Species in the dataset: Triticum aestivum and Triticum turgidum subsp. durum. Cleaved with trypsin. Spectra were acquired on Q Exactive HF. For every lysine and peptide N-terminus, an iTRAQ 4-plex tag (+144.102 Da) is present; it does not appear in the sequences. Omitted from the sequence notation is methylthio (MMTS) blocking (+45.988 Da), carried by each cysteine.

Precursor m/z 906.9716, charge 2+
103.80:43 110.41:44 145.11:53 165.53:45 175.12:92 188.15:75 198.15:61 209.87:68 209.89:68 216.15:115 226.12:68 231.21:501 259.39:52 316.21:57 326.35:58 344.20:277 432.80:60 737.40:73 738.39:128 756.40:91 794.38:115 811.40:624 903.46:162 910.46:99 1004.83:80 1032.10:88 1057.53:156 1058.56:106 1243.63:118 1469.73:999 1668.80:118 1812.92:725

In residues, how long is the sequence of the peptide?
Length: 15 residues.

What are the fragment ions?
1469.73 y13+ | 1812.92 precursor+ | 811.40 y7+ | 344.20 b2+ | 903.46 b7+ | 1057.53 y9+ | 738.39 b6-H2O+ | 1243.63 y11+ | 794.38 y7-NH3+ | 216.15 b1+ | 910.46 y8+ | 175.12 y1+ | 756.40 b6+ | 188.15 a1+ | 226.12 internal QP | 316.21 a2+ | 145.11 tag ion

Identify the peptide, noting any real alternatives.
  AQPESVFVPGPQQER (confident, 99%)

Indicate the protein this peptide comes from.
Cupin type-1 domain-containing protein (TRITD_5Bv1G214030, A0A9R0XJR3, Triticum turgidum), residues 487 to 501.